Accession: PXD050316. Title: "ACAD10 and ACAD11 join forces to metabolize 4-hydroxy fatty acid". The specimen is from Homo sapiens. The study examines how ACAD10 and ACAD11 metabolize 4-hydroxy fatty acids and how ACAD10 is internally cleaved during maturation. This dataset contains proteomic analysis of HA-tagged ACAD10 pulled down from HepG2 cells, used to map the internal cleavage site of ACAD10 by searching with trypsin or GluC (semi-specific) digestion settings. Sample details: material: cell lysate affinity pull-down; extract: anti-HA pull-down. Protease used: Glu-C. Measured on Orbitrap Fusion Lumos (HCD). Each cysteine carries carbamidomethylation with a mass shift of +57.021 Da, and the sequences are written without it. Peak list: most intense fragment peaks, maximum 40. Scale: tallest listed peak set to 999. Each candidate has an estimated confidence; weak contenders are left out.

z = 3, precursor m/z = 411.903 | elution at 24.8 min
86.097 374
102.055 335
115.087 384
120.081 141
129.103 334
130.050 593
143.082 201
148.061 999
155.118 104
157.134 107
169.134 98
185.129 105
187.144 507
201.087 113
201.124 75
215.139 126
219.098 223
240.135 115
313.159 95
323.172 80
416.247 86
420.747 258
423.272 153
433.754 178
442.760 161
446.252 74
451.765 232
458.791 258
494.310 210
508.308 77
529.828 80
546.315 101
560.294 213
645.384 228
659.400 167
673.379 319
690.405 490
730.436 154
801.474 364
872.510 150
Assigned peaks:
148.061	y1 +E
219.098	y2 +A
546.315	y9^2+
143.082	b2 +AA
446.252	b4 +FR
560.294	b5 +N
673.379	b6 +I
801.474	b7 +K
451.765	b8^2+ +T
508.308	b9^2+ +I
130.050	y1-H2O
201.087	y2-H2O
442.760	b8-H2O^2+
115.087	a2
645.384	a6
157.134	int(IA-CO)
185.129	int(IA)
187.144	int(TI-CO)
215.139	int(TI)
86.097	Imm-L/I
102.055	Imm-E
120.081	Imm-F
Likeliest peptide: AAFRNIKTIAE
Probability: 99%
Modified residues: none
Chemical formula: C55H92N16O16
Cleavages seen: 8 of 10
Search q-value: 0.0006
Protein match: Small ribosomal subunit protein uS7 (RPS5, P46782)
Residues: 161-171
Organism: Homo sapiens
Measured neutral mass: 1232.687 Da
Residues whose order the peaks leave open: F3-R4